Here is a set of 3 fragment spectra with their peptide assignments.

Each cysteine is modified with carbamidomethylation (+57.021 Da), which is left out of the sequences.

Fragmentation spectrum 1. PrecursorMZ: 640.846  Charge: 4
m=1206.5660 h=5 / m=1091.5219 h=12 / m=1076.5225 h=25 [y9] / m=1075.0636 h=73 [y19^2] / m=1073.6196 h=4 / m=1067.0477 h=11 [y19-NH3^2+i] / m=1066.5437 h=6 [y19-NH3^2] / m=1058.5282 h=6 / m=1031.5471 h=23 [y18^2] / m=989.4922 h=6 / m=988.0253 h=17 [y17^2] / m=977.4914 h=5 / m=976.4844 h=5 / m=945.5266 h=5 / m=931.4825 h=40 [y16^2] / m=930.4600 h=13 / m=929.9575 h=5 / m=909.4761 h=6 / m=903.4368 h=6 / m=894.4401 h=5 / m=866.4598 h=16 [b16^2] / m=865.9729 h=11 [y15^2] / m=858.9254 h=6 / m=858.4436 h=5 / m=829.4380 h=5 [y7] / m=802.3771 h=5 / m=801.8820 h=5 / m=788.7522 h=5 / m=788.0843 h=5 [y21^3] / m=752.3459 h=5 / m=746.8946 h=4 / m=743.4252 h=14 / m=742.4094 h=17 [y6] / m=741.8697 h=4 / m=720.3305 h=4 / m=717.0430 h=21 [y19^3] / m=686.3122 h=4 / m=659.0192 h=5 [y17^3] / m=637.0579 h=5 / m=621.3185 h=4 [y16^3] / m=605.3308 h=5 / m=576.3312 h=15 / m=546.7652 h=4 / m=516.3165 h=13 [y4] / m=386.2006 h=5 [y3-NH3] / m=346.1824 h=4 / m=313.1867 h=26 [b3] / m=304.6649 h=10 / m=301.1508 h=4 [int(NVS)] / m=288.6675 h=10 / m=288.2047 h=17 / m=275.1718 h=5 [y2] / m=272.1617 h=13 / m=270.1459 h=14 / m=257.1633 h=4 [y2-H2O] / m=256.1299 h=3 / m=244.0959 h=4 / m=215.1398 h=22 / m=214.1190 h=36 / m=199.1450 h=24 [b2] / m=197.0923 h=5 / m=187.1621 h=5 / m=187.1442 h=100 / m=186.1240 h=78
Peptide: VVNVSSIMSVRALKSCSPELQQK
Confidence: high
Modifications: only the fixed ones; Bonds covered: 12 of 22; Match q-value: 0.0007; From protein: Carbonyl reductase [NADPH] 1 (CBR1, P16152)

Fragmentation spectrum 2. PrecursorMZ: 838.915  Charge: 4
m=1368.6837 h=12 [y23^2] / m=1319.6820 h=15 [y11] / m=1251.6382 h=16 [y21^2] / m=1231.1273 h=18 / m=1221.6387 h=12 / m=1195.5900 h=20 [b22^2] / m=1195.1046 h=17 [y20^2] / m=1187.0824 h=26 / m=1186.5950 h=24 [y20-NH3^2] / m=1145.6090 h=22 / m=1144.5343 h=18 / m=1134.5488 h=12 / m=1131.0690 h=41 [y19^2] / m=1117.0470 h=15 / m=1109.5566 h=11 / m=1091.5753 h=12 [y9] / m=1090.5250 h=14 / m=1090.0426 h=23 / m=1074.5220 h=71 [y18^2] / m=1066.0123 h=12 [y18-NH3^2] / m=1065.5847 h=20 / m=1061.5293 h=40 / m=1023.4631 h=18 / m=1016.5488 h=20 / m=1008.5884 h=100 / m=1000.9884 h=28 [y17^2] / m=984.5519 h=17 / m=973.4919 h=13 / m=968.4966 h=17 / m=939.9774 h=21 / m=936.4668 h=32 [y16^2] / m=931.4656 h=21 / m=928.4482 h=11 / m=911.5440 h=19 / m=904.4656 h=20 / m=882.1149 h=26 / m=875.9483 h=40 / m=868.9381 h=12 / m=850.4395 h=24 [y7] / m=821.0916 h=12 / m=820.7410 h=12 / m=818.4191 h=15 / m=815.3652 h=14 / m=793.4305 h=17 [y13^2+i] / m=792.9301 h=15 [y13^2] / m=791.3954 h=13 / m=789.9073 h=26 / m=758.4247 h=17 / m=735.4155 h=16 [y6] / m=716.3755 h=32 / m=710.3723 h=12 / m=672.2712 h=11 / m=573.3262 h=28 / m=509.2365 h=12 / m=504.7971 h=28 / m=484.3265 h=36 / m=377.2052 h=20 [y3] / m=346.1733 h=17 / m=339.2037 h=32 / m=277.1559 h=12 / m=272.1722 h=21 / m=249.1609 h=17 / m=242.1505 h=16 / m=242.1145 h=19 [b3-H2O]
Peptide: GTTGTQASFLQLFEGDDHKVEQLDKMVTEK
Confidence: fairly high
Modifications: none; Bonds covered: 14 of 29; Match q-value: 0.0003; From protein: Adenylosuccinate lyase (ADSL, P30566)

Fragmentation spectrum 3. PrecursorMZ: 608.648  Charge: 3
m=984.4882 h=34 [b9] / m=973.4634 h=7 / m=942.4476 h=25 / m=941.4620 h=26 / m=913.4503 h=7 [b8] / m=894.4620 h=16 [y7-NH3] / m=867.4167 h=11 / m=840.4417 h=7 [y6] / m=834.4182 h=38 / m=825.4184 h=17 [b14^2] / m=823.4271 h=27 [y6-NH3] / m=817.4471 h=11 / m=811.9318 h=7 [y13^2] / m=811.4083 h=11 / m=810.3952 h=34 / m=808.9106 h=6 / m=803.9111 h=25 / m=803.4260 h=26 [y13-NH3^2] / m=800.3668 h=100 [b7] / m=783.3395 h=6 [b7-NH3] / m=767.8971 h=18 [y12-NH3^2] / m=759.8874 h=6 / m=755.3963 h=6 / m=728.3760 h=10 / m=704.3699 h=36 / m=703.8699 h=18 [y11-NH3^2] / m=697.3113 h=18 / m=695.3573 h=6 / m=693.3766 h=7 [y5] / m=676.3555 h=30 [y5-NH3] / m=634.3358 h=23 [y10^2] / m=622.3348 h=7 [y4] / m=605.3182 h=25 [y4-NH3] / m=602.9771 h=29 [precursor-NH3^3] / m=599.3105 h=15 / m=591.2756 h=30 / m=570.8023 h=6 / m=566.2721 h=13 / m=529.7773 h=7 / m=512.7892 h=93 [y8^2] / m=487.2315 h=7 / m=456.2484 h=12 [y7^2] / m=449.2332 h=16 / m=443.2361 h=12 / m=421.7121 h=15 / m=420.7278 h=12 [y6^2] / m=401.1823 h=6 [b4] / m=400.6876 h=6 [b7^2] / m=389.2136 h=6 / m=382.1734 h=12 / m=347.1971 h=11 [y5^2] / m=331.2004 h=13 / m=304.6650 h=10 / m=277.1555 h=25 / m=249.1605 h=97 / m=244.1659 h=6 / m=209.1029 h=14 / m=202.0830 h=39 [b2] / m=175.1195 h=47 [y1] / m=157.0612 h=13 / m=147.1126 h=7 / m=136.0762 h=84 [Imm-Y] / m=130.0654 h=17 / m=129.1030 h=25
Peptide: SNAQRQDIAFAYQRR
Confidence: high
Modifications: none; Bonds covered: 9 of 14; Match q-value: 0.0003; From protein: Annexin A2 (ANXA2, P07355)

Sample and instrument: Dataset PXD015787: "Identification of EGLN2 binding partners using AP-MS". The biological material was derived from Homo sapiens. The study seeks substrates of the prolyl hydroxylase EglN2 in triple negative breast cancer by trapping enzyme-substrate complexes with DMOG (plus hypoxia) treatment. GST-control or GST-EglN2 pull-downs from HIF-1α-depleted breast cancer cells, under normoxia or hypoxia + DMOG, were analysed by LC-MS/MS to find binding partners. The digesting enzyme was trypsin. Mass spectrometer Q Exactive, fragmentation HCD.